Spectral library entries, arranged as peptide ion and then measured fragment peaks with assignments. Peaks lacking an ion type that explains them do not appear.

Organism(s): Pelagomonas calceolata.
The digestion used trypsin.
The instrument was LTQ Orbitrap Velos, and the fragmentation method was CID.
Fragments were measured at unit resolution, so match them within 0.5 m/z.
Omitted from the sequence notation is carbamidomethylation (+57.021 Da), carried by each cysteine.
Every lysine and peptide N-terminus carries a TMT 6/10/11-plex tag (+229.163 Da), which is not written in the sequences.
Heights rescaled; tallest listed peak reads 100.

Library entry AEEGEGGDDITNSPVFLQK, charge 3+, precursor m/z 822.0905
376.28, 20 = y1
480.82, 19 = y6²⁺
487.33, 7 = y2-NH3
504.37, 36 = y2
505.29, 6 = y2+i
545.40, 7 = b9²⁺
559.41, 4 = b3
602.01, 7 = b10²⁺
616.36, 4 = b4
617.47, 26 = y3
618.48, 7 = y3+i
632.11, 9 = y9²⁺
652.50, 16 = b11²⁺
744.11, 23 = b13-H2O²⁺
745.44, 10 = b5
753.09, 100 = b13²⁺
764.51, 31 = y4
765.62, 7 = y4+i
851.18, 21 = b15²⁺
863.49, 4 = y5
924.91, 20 = y15²⁺ or b16²⁺
960.68, 46 = y6
961.67, 21 = y6+i
972.10, 4 = b17-H2O²⁺
981.32, 24 = b17²⁺
1045.14, 5 = b18²⁺
1047.69, 7 = y7
1089.48, 14 = b9
1143.68, 4 = y8-H2O
1161.73, 4 = y8
1162.75, 4 = y8+i
1202.63, 22 = b10
1203.66, 10 = b10+i
1262.83, 4 = y9
1303.66, 11 = b11
1304.64, 5 = b11+i
1417.68, 13 = b12
1418.68, 6 = b12+i
1486.71, 4 = b13-H2O
1504.68, 13 = b13
1505.73, 6 = b13+i
P(correct): 0.99